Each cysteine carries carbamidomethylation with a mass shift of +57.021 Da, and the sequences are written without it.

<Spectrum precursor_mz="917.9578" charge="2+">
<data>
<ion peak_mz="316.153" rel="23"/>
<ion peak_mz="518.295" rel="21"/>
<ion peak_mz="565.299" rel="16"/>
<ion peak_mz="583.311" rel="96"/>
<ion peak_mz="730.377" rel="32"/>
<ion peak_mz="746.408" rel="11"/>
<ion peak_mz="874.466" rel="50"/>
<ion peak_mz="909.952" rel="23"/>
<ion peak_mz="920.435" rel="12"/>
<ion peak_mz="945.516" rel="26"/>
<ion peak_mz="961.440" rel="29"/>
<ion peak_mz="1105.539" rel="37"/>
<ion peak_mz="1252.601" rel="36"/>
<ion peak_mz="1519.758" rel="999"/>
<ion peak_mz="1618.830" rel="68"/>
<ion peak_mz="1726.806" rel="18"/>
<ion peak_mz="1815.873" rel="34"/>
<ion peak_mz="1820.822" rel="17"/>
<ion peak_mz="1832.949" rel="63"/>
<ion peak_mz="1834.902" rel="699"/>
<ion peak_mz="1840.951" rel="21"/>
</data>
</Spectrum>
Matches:
- SEVPGIFCAGADLK[hydroxyisobutyryl]ER, 0.90
Formula: C79H127N21O27S
Precursor error: +4.3 ppm
Explained intensity: 92%
Bond coverage: 8 of 15
Source protein: Methylglutaconyl-CoA hydratase, mitochondrial (Auh, Q9JLZ3)
Location: 106-121
Species: Mus musculus
Order not shown by the fragments: S1-E2, P4-I6, G10-A11, D12-L13, K14-R16
Interpreted peaks:
- y3, 518.295
- y5, 746.408
- y7, 874.466
- y8, 945.516
- y9, 1105.539
- y10, 1252.601
- y13, 1519.758
- y14, 1618.830
- b3, 316.153
- b6, 583.311
- b7, 730.377
- b9, 961.440
- b6-H2O, 565.299
- p, 1834.902

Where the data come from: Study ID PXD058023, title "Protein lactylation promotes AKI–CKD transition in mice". The material is from Mus musculus. Recorded for this sample: material: kidney. Proteins were digested with trypsin. Data acquired on timsTOF Pro. Fragment m/z values are singly charged equivalents where a charge could be assigned, and as recorded otherwise.